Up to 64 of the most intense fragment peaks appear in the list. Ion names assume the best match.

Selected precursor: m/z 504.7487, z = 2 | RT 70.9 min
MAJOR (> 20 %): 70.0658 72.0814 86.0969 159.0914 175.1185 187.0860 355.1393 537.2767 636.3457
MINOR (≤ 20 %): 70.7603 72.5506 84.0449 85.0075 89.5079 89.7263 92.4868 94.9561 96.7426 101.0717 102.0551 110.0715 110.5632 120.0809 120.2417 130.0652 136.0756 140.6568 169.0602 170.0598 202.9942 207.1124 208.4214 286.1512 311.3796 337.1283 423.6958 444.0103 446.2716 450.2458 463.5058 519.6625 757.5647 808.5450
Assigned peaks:
mz,ion
175.1185,y1
450.2458,y3
537.2767,y4
636.3457,y5
286.1512,y2-NH3
169.0602,b2-H2O
355.1393,b3-H2O
102.0551,a1
72.0814,imm V
84.0449,imm E-H2O
101.0717,imm Q
120.0809,imm F
159.0914,imm W
Leading candidate: EGWVSFQR, very strong, 98%
Modifications: none
Theoretical neutral mass: 1007.4825 Da
Mass error: +0.4 ppm
Explained intensity: 55%
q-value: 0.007
From protein: Asialoglycoprotein receptor-like 1 (LOC115581781, A0A671X8R6)
Species: Sparus aurata
Order taken from the database: E1-W3, F6-Q7

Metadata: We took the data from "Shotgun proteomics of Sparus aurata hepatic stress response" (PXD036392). The sample was obtained from Sparus aurata. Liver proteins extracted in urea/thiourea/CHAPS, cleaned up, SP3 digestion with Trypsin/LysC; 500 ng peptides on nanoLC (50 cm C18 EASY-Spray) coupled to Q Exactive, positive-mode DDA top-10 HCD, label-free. Cleaved with trypsin. Instrument for these spectra: Q Exactive.